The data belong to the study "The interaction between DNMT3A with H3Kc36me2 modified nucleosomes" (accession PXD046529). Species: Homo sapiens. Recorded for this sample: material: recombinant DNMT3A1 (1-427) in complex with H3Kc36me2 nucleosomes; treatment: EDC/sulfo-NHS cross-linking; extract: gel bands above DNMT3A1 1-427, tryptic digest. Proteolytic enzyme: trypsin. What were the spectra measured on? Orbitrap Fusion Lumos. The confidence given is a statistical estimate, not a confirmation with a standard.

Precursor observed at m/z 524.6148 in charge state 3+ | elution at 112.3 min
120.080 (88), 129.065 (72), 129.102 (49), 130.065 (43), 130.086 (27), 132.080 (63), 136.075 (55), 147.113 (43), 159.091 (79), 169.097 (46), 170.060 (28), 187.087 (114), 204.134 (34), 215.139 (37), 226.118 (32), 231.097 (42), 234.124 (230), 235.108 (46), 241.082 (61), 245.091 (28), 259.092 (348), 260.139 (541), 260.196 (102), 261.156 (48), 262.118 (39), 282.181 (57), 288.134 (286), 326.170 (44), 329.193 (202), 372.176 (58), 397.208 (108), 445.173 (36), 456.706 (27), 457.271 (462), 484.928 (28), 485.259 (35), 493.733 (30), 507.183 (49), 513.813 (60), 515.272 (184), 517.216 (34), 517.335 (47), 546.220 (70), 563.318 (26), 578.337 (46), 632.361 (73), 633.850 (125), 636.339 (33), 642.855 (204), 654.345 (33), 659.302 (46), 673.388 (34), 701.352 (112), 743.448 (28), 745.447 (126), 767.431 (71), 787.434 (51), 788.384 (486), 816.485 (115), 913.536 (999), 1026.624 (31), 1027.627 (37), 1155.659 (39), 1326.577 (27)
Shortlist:
- TWEEIPALDKELK 99%
Precursor mass error: -1.1 ppm
Bonds covered: 10 of 12
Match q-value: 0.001
Species: Escherichia coli
Assignments: 129.102 = y1-H2O, 130.086 = y1-NH3, 147.113 = y1, 159.091 = immonium W, 169.097 = internal-PA, 231.097 = internal-EE-CO, 241.082 = internal-EE-H2O, 259.092 = internal-EE, 260.139 = a2, 260.196 = y2, 282.181 = internal-IPA, 288.134 = b2, 372.176 = internal-EEI, 397.208 = internal-PALD, 445.173 = internal-WEE, 457.271 = y8++, 513.813 = y9++, 517.335 = y4, 546.220 = b4, 578.337 = y10++, 632.361 = y5, 633.850 = y11-H2O++, 642.855 = y11++, 654.345 = internal-PALDKE, 659.302 = b5, 745.447 = y6, 816.485 = y7, 913.536 = y8, 1026.624 = y9, 1027.627 = y9 isotope, 1155.659 = y10